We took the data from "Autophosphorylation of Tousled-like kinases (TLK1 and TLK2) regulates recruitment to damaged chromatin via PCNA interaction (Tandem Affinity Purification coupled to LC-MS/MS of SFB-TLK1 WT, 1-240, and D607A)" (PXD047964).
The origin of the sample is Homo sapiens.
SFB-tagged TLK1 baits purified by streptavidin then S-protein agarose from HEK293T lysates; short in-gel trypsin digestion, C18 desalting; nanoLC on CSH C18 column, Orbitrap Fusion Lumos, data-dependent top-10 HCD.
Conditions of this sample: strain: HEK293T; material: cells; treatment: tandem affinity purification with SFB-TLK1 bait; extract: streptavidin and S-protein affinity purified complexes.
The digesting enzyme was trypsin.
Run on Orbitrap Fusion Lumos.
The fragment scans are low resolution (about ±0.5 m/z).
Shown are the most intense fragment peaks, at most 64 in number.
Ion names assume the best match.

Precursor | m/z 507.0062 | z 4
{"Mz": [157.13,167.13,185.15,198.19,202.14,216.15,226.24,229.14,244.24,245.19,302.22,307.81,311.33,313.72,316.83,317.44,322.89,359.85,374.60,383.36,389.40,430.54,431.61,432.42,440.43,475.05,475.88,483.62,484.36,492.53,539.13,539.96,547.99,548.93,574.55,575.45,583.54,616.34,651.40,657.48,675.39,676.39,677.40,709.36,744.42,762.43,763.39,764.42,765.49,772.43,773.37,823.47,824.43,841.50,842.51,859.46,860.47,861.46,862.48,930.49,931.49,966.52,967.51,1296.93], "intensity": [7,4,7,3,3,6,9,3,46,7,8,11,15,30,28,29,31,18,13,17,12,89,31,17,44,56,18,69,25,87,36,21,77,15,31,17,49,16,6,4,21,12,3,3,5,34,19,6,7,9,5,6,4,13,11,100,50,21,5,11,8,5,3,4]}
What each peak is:
y2 +PK	244.24
b6	651.40
b7 +N	765.49
b7²⁺	383.36
b8²⁺ +N	440.43
b9 +S	966.52
b9²⁺	483.62
b9³⁺	322.89
b10²⁺ +Q	547.99
b11²⁺ +A	583.54
b11³⁺	389.40
b13²⁺ +PS	675.39
y2-H2O	226.24
b9-H2O²⁺	475.05
b10-H2O²⁺	539.13
b9 iso1	967.51
Top hit: RKPPTANNSQAPSTN[+0.9840]SEPK
Probability correct: 40%
Runners-up: RKPPTANNSQ[+0.9840]APSTNSEPK (prob. 25%); RKPPTANN[+0.9840]SQAPSTNSEPK (prob. 15%); RKPPTANNSQAPSTNSEPK picked at isotope +1 (prob. 10%)
Protein match: Serine/threonine-protein kinase tousled-like 1 (TLK1, Q9UKI8)
Residues: 349-367
Neutral mass: 2023.996 Da